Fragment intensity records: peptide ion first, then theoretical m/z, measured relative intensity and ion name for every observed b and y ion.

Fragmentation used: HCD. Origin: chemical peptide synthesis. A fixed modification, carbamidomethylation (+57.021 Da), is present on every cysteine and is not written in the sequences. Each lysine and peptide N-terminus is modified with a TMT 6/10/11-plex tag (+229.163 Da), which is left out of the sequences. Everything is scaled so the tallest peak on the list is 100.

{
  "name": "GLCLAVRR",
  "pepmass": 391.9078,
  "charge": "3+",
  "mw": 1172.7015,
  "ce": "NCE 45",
  "data": [[166.114, 2, "y2++"], [175.119, 100, "y1"], [215.648, 1, "y3++"], [251.166, 2, "y4++"], [287.192, 98, "b1"], [307.708, 2, "y5++"], [331.220, 1, "y2"], [387.724, 3, "y6++"], [400.276, 63, "b2"], [430.288, 2, "y3"], [501.326, 4, "y4"], [560.306, 25, "b3"], [673.390, 4, "b4"], [774.440, 1, "y6"]]
}

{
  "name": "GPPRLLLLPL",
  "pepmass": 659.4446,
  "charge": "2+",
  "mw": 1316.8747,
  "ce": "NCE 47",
  "data": [[132.102, 1, "y1"], [229.155, 100, "y2"], [287.192, 31, "b1"], [342.239, 2, "y3"], [375.745, 16, "b5++"], [384.244, 18, "b2"], [432.287, 31, "b6++"], [488.829, 19, "b7++"], [545.371, 3, "b8++"], [637.398, 5, "b4"], [750.482, 3, "b5"], [863.566, 9, "b6"], [934.645, 2, "y8"], [976.651, 7, "b7"], [1031.698, 3, "y9"], [1089.735, 2, "b8"]]
}

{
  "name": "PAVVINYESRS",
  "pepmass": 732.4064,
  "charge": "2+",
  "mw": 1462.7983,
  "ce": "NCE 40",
  "data": [[106.050, 2, "y1"], [262.151, 31, "y2"], [349.183, 79, "y3"], [398.260, 83, "b2"], [478.226, 5, "y4"], [497.328, 100, "b3"], [596.397, 89, "b4"], [641.289, 7, "y5"], [679.885, 5, "b10++"], [709.481, 27, "b5"], [755.332, 9, "y6"], [823.524, 32, "b6"], [868.416, 12, "y7"], [967.484, 11, "y8"], [986.587, 6, "b7"], [1066.553, 7, "y9"], [1115.630, 4, "b8"], [1137.590, 7, "y10"]]
}

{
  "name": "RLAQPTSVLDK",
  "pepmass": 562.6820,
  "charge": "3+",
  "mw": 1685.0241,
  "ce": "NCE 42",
  "data": [[193.639, 6, "b1++"], [250.181, 2, "b2++"], [285.700, 5, "b3++"], [349.729, 22, "b4++"], [376.276, 100, "y1"], [398.256, 13, "b5++"], [448.779, 16, "b6++"], [491.303, 37, "y2"], [492.295, 34, "b7++"], [499.355, 2, "b2"], [541.830, 5, "b8++"], [570.393, 9, "b3"], [598.372, 2, "b9++"], [604.387, 37, "y3"], [655.885, 5, "b10++"], [698.451, 14, "b4"], [703.455, 8, "y4"], [790.487, 12, "y5"], [891.535, 4, "y6"], [983.584, 3, "b7"], [988.588, 3, "y7"], [1310.763, 1, "b10"]]
}

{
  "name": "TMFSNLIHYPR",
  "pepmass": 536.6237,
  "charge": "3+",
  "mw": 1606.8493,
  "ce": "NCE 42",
  "data": [[175.119, 35, "y1"], [272.172, 61, "y2"], [286.651, 47, "y4++"], [331.218, 26, "b1"], [343.193, 3, "y5++"], [435.235, 54, "y3"], [462.258, 67, "b2"], [572.294, 100, "y4"], [609.327, 40, "b3"], [685.378, 31, "y5"], [696.359, 40, "b4"], [798.462, 5, "y6"], [810.402, 78, "b5"], [912.505, 3, "y7"], [923.486, 15, "b6"], [999.537, 3, "y8"], [1036.570, 2, "b7"], [1146.605, 1, "y9"]]
}

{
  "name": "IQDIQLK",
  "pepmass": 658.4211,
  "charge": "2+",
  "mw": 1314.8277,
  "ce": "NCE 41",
  "data": [[343.254, 40, "b1"], [376.276, 45, "y1"], [471.313, 20, "b2"], [489.360, 29, "y2"], [586.340, 100, "b3"], [617.418, 22, "y3"], [699.424, 20, "b4"], [730.502, 22, "y4"], [827.482, 25, "b5"], [845.529, 8, "y5"], [940.567, 6, "b6"], [973.588, 9, "y6"]]
}

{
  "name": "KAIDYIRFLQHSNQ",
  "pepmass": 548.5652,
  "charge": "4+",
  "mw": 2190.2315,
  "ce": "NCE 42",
  "data": [[147.076, 28, "y1"], [261.119, 6, "y2"], [294.218, 15, "b1++"], [329.736, 13, "b2++"], [386.278, 12, "b3++"], [440.280, 22, "b7+++"], [443.792, 92, "b4++"], [489.303, 10, "b8+++"], [525.323, 28, "b5++"], [526.997, 32, "b9+++"], [569.683, 100, "b10+++"], [581.865, 7, "b6++"], [587.428, 7, "b1"], [615.370, 4, "b11+++"], [659.916, 8, "b7++"], [733.450, 8, "b8++"], [789.992, 12, "b9++"], [854.022, 16, "b10++"], [886.576, 7, "b4"]]
}